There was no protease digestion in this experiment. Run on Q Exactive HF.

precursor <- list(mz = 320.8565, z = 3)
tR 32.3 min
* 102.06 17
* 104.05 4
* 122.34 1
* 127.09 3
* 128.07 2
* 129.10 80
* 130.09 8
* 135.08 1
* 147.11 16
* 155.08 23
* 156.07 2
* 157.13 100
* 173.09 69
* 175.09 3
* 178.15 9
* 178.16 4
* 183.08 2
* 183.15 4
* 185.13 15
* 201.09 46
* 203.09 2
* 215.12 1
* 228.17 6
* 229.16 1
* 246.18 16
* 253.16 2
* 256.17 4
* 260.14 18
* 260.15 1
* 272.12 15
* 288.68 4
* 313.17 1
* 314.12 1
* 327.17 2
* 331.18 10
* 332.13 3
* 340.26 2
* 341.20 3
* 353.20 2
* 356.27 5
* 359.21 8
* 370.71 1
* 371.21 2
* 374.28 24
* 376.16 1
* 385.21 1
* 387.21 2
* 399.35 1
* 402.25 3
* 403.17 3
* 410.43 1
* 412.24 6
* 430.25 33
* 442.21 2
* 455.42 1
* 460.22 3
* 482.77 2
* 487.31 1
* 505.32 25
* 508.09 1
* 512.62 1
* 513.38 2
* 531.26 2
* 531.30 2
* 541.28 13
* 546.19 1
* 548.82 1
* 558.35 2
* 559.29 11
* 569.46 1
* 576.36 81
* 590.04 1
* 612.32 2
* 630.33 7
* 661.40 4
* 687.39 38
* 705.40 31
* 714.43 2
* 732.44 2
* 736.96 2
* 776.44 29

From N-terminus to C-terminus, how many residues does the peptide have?
Length: 9 residues.

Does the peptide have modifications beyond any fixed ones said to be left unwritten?
Modifications to report: none.

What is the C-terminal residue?
K (lysine).

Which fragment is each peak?
| m/z | ion |
|---|---|
| 147.11 | y1 |
| 246.18 | y2 |
| 374.28 | y3 |
| 505.32 | y4 |
| 253.16 | y4²⁺ |
| 576.36 | y5 |
| 288.68 | y5²⁺ |
| 705.40 | y6 |
| 353.20 | y6²⁺ |
| 776.44 | y7 |
| 185.13 | b2 |
| 256.17 | b3 |
| 385.21 | b4 |
| 129.10 | y1-H2O |
| 130.09 | y1-NH3 |
| 356.27 | y3-H2O |
| 487.31 | y4-H2O |
| 687.39 | y6-H2O |
| 157.13 | a2 |
| 228.17 | a3 |
| 173.09 | int AE-CO |
| 175.09 | int AM-CO |
| 183.08 | int AE-H2O |
| 201.09 | int AE |
| 203.09 | int AM |
| 260.14 | int MK |
| 272.12 | int AEA |
| 314.12 | int EAM-H2O |
| 331.18 | int AMK |
| 332.13 | int EAM |
| 359.21 | int MKV |
| 403.17 | int AEAM |
| 430.25 | int AMKV |
| 460.22 | int EAMK |
| 102.06 | immonium E |
| 104.05 | immonium M |

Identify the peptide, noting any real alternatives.
1. AIAEAMKVK - 0.99